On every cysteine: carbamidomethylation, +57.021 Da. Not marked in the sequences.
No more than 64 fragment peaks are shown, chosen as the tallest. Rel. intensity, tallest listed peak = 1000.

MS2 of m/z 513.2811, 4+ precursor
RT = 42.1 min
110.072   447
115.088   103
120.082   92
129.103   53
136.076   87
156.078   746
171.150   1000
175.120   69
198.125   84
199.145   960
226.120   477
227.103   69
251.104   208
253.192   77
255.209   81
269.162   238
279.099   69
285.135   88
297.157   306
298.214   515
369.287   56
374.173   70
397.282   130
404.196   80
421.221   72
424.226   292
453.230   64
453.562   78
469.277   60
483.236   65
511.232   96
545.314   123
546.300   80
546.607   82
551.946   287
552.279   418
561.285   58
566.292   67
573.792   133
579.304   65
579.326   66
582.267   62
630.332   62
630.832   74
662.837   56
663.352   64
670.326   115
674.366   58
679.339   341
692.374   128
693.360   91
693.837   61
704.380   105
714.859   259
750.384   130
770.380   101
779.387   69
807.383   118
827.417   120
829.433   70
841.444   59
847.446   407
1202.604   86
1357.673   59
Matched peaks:
110.072	imm(H)
120.082	imm(F)
156.078	y1
171.150	a2
198.125	int. PQ-CO
199.145	b2
226.120	int. PQ
227.103	int. PE
269.162	y2
285.135	int. FH
297.157	int. PQA
298.214	b3
369.287	a4
374.173	int. PEF
397.282	b4
424.226	y8++
453.230	y12+++
453.562	y12+++ 13C
469.277	y4
511.232	int. PEFH
551.946	y15+++
552.279	y15+++ 13C
566.292	y10++
670.326	int. PQAPEF
679.339	y12++
714.859	y13++
770.380	y14-NH3++
827.417	y15++
829.433	y8-H2O
847.446	y8
1357.673	y12
Sequence: VVVVPQAPEFHPGSHTVLH
Match confidence: firm
Modifications: none | Theoretical neutral mass: 2049.0796 Da | Matched intensity: 74% | Observed mass: 2049.095 Da

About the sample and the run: Sampled organism(s): Homo sapiens. The peptide ions were fragmented by HCD.